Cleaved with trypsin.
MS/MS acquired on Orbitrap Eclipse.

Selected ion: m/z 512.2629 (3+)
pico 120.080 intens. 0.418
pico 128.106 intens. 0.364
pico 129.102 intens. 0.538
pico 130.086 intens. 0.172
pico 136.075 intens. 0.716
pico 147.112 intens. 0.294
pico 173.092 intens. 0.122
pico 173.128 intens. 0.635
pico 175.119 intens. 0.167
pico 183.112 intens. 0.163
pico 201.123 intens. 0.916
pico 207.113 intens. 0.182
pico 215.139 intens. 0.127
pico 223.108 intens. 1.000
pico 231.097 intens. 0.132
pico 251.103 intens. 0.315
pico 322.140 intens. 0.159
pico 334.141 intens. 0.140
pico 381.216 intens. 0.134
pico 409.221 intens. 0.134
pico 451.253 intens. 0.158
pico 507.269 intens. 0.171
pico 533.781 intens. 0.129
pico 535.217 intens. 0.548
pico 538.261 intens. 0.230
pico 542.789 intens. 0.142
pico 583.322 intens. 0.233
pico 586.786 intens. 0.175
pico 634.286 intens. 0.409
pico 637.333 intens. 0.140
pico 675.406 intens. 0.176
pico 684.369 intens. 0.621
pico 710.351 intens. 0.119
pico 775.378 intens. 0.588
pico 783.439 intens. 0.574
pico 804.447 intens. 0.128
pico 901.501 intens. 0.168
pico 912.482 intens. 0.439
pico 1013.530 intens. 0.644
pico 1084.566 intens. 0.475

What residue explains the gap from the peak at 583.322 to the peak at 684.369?
The distance between the peaks is 101.047, which fits the residue mass of threonine (T), 101.048.

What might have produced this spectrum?
VTSYATEVTAHVEK (0.99)

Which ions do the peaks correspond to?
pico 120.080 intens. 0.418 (?)
pico 128.106 intens. 0.364 (?)
pico 129.102 intens. 0.538 (y1-H2O)
pico 130.086 intens. 0.172 (y1-NH3)
pico 136.075 intens. 0.716 (immonium Y)
pico 147.112 intens. 0.294 (y1)
pico 173.092 intens. 0.122 (AT internal)
pico 173.128 intens. 0.635 (a2)
pico 175.119 intens. 0.167 (?)
pico 183.112 intens. 0.163 (b2-H2O)
pico 201.123 intens. 0.916 (b2)
pico 207.113 intens. 0.182 (?)
pico 215.139 intens. 0.127 (?)
pico 223.108 intens. 1.000 (SY-CO internal)
pico 231.097 intens. 0.132 (TE internal)
pico 251.103 intens. 0.315 (SY internal)
pico 322.140 intens. 0.159 (SYA internal)
pico 334.141 intens. 0.140 (?)
pico 381.216 intens. 0.134 (?)
pico 409.221 intens. 0.134 (VTAH internal)
pico 451.253 intens. 0.158 (?)
pico 507.269 intens. 0.171 (y9++)
pico 533.781 intens. 0.129 (y10-H2O++)
pico 535.217 intens. 0.548 (?)
pico 538.261 intens. 0.230 (?)
pico 542.789 intens. 0.142 (y10++)
pico 583.322 intens. 0.233 (y5)
pico 586.786 intens. 0.175 (?)
pico 634.286 intens. 0.409 (?)
pico 637.333 intens. 0.140 (?)
pico 675.406 intens. 0.176 (?)
pico 684.369 intens. 0.621 (y6)
pico 710.351 intens. 0.119 (?)
pico 775.378 intens. 0.588 (?)
pico 783.439 intens. 0.574 (y7)
pico 804.447 intens. 0.128 (?)
pico 901.501 intens. 0.168 (?)
pico 912.482 intens. 0.439 (y8)
pico 1013.530 intens. 0.644 (y9)
pico 1084.566 intens. 0.475 (y10)

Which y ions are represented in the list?
y1, y5, y6, y7, y8, y9 and y10.

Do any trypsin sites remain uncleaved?
No missed cleavages.